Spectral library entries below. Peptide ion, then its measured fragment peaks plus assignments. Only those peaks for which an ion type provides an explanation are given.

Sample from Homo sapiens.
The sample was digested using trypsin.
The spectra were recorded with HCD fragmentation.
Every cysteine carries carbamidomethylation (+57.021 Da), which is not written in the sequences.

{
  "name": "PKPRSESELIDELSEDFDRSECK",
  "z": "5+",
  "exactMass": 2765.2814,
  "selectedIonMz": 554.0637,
  "peakList": {"102.055": [252, "E immonium"], "120.081": [252, "F immonium"], "129.102": [353, "y1-H2O"], "130.086": [97, "y1-NH3"], "133.043": [42, "C(cam) immonium"], "147.113": [179, "y1"], "173.128": [56, "LS-CO internal"], "189.087": [103, "SE-CO internal"], "201.123": [92, "LS internal"], "217.082": [167, "SE internal"], "226.154": [109, "b2"], "229.118": [80, "ID internal"], "245.077": [189, "DE internal"], "307.144": [206, "y2"], "332.109": [68, "SED internal"], "456.233": [244, "b8++"], "471.210": [127, "y7++"], "512.775": [936, "b9++"], "528.724": [234, "y8++"], "569.317": [251, "b10++"], "584.236": [46, "y9-H2O++"], "584.737": [62, "y9-NH3++"], "593.246": [209, "y9++"], "626.829": [346, "b11++"], "628.249": [67, "y10-NH3++"], "636.762": [1000, "y10++"], "686.309": [47, "PRSESE internal"], "691.353": [565, "b12++"], "693.301": [264, "y11++"], "748.816": [58, "y12-H2O++"], "757.826": [75, "y12++"], "815.337": [173, "y13++"], "911.459": [99, "b8"], "1024.541": [75, "b9"], "1025.552": [79, "b9 13C"], "1056.432": [57, "y8"]}
}
Match probability: 99%

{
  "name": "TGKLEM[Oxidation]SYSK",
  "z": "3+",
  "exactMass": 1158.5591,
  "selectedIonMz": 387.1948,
  "peakList": {"129.103": [1000, "y1-H2O"], "130.087": [113, "y1-NH3"], "131.082": [28, "a2"], "136.076": [179, "Y immonium"], "147.113": [189, "y1"], "159.077": [96, "b2"], "186.124": [416, "GK internal"], "216.136": [84, "y2-H2O"], "223.109": [38, "SY-CO internal"], "233.619": [144, "y4-H2O++"], "234.145": [376, "y2"], "251.103": [42, "SY internal"], "299.209": [106, "GKL internal"], "365.863": [109, "p-CH4SO+++"], "381.189": [46, "p-H2O+++"], "382.246": [42, "b4-H2O"], "397.209": [185, "y3"], "400.256": [77, "b4"], "428.251": [43, "GKLE internal"], "466.234": [36, "y4-H2O"], "469.253": [39, "y8-CH4SO++"], "484.242": [362, "y4"], "497.764": [363, "y9-CH4SO++"], "501.257": [158, "y8++"], "511.286": [151, "b5-H2O"], "520.762": [229, "y9-H2O++"], "529.298": [131, "b5"], "529.764": [964, "y9++"], "567.282": [105, "y5-CH4SO"], "631.277": [128, "y5"], "742.310": [85, "y6-H2O"], "760.319": [245, "y6"], "809.406": [303, "y7-CH4SO"], "855.401": [35, "y7-H2O"], "873.406": [476, "y7"]}
}
Match probability: 99%